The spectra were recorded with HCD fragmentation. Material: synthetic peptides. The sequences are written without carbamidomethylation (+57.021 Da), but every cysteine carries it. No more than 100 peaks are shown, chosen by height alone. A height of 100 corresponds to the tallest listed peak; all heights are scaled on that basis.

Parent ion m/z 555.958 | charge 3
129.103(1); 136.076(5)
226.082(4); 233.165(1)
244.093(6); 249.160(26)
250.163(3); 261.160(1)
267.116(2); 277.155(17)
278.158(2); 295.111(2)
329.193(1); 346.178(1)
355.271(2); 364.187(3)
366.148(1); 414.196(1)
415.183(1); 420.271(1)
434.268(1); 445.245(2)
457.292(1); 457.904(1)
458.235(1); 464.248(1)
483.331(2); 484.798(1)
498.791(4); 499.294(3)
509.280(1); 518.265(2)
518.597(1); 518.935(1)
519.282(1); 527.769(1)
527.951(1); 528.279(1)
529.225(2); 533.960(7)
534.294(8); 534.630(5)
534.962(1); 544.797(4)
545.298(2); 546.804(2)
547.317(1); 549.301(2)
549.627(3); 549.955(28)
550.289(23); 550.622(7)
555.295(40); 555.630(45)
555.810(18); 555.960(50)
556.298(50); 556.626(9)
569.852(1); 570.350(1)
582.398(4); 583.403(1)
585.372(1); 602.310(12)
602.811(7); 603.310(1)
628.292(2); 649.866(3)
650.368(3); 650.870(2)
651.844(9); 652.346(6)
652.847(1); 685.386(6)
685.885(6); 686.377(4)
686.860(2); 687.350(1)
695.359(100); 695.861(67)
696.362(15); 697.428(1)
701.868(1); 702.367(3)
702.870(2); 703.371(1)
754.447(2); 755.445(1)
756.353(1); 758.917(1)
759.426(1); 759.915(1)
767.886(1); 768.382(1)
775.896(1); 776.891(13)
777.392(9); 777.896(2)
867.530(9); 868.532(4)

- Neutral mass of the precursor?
  Take the m/z, subtract 1.00728, multiply what remains by 3, and you get 1664.852 Da.

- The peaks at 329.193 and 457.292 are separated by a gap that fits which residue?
  Measured gap 128.099 versus residue mass 128.095: a match to lysine (K).

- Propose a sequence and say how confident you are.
  LYSVDAQGFLDKPGR (99%)

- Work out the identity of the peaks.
  y13 2+ = 695.36; y13 2+ 13C = 695.86; prec 3+ = 555.96; prec 3+ 13C = 556.30; prec-H2O 3+ = 549.96; a2 = 249.16; prec-H2O 3+ 13C = 550.29; b2 = 277.16; y13 2+ 13C2 = 696.36; y14 2+ = 776.89; y11 2+ = 602.31; y14 2+ 13C = 777.39; y12 2+ = 651.84; y11 2+ 13C = 602.81; prec-H2O 3+ 13C2 = 550.62; y12 2+ 13C = 652.35; immonium Y = 136.08; y10 2+ = 544.80; a2 13C = 250.16; b3 = 364.19; y14 2+ 13C2 = 777.90; b2 13C = 278.16; y14 3+ = 518.27; y8 2+ = 445.25; y10 2+ 13C = 545.30; y14 3+ 13C = 518.60; y11 2+ 13C2 = 603.31; y14-H2O 2+ = 767.89; y9 2+ = 509.28; b3-H2O = 346.18; y14-H2O 2+ 13C = 768.38; y3 = 329.19; y12 2+ 13C2 = 652.85; int. FL-CO = 233.17; y4 = 457.29; int. VDAQ = 414.20; y14 3+ 13C2 = 518.94; int. FL = 261.16